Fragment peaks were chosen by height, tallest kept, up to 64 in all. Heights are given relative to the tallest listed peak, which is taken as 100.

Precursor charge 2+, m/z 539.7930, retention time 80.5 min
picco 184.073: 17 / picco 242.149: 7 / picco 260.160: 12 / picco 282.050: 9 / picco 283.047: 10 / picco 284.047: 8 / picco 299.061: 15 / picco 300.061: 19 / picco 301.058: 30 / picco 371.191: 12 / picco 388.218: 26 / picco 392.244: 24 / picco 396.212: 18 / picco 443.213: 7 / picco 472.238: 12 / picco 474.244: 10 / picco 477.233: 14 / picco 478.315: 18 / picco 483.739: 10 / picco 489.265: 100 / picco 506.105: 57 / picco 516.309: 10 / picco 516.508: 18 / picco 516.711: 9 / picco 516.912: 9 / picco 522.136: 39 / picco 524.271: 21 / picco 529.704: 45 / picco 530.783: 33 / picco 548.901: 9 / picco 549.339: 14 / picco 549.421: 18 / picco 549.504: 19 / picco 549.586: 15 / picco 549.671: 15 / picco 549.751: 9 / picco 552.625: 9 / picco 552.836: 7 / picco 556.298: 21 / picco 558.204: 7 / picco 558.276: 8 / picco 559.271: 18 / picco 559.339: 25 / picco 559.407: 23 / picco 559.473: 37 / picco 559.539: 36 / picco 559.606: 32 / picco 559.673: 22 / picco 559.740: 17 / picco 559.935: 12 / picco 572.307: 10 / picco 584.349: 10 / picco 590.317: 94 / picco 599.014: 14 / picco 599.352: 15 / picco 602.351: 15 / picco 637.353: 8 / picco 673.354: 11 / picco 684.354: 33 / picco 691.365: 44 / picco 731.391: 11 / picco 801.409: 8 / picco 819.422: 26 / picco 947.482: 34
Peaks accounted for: 260.160 is y2 | 388.218 is y3 | 489.265 is y4 | 602.351 is y5 | 731.391 is y6 | 477.233 is b4 | 590.317 is b5 | 691.365 is b6 | 819.422 is b7 | 947.482 is b8 | 242.149 is y2-H2O | 371.191 is y3-NH3 | 472.238 is y4-NH3 | 572.307 is b5-H2O | 673.354 is b6-H2O | 801.409 is b7-H2O | 530.783 is p-H2O++
Rank 1: FLSELTQQL, secure, 99%
Formula: C49H79N11O16 | Precursor error: +0.8 ppm | Bonds covered: 6 of 8 | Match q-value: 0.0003 | Protein: Macrophage migration inhibitory factor (MIF, P14174) | Location: 19-27 | Organism: Homo sapiens | Residues whose order the peaks leave open: F1-S3

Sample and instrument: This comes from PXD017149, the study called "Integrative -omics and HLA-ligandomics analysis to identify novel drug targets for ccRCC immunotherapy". Sample species: Homo sapiens. Sample details: material: tumor tissue; clinical group: clear cell renal cell carcinoma; extract: HLA class I peptides (W6/32 immunoprecipitation). The peptides were analyzed without enzymatic digestion. Setup: LTQ Orbitrap, CID.